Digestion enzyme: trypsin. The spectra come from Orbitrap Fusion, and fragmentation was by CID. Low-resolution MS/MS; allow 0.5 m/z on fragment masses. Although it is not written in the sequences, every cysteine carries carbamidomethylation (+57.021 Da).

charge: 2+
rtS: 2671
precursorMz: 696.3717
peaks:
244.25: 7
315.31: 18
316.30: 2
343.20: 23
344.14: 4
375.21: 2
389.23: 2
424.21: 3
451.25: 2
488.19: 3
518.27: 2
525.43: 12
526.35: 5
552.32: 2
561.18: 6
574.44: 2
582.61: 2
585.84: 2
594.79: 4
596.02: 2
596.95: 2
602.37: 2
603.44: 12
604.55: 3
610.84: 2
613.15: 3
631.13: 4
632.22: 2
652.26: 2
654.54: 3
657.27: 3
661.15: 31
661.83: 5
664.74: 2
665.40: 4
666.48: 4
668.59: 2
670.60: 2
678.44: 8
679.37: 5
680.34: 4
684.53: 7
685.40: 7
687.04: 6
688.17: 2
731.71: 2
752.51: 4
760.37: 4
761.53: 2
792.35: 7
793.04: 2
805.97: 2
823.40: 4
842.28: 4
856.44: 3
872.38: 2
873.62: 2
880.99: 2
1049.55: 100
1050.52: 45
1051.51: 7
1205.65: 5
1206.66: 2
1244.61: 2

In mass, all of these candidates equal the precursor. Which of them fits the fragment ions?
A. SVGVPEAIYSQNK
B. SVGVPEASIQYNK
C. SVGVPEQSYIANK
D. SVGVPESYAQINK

It's B: SVGVPEASIQYNK.

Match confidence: 0.99
Peak labels: y3 at 424.21, y4 at 552.32, y5 at 665.40, y6 at 752.51, y7 at 823.40, y9 at 1049.55, y9++ at 525.43, y11 at 1205.65, y11++ at 603.44, b4 at 343.20, a4 at 315.31, y9 M+1 at 1050.52, y11 M+1 at 1206.66